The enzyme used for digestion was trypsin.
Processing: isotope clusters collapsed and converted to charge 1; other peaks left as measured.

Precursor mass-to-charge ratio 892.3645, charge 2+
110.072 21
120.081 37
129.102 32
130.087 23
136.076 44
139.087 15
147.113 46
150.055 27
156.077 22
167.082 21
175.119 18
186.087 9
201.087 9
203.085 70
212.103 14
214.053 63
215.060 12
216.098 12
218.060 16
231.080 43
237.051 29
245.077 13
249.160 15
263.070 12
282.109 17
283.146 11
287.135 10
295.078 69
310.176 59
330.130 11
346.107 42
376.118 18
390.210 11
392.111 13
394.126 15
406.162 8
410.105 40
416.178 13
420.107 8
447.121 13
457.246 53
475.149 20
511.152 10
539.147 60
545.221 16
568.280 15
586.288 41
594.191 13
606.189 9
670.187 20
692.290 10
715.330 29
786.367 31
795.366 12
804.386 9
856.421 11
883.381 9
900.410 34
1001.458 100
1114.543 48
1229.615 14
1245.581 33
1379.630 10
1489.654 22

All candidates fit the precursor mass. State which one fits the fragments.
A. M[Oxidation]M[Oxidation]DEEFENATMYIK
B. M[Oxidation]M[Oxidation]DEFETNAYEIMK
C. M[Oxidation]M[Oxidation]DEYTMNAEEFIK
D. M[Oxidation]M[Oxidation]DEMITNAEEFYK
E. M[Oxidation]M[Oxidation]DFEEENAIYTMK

Pick D, M[Oxidation]M[Oxidation]DEMITNAEEFYK. Per candidate, the matched b and y ions number 6 for A, 6 for B, 6 for C, 15 for D and 4 for E.

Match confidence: 99%
Assigned peaks:
mz,ion
120.08,F immonium
129.10,y1-H2O
130.09,y1-NH3
136.08,Y immonium
147.11,y1
186.09,int(NA)
201.09,int(AE)
216.10,int(TN)
231.08,b2-CH4SO
245.08,int(DE)
263.07,int(M[Oxidation]D)
287.14,int(TNA)
295.08,b2
310.18,y2
330.13,int(AEE)
346.11,b3-CH4SO
376.12,int(DEM)
392.11,int(M[Oxidation]DE)
406.16,int(EEF)
410.11,b3
416.18,int(TNAE)
457.25,y3
475.15,b4-CH4SO
511.15,a4
539.15,b4
568.28,y4-H2O
586.29,y4
606.19,b5-CH4SO
670.19,b5
715.33,y5
786.37,y6
883.38,y7-NH3
900.41,y7
1001.46,y8
1114.54,y9
1245.58,y10
1489.65,y12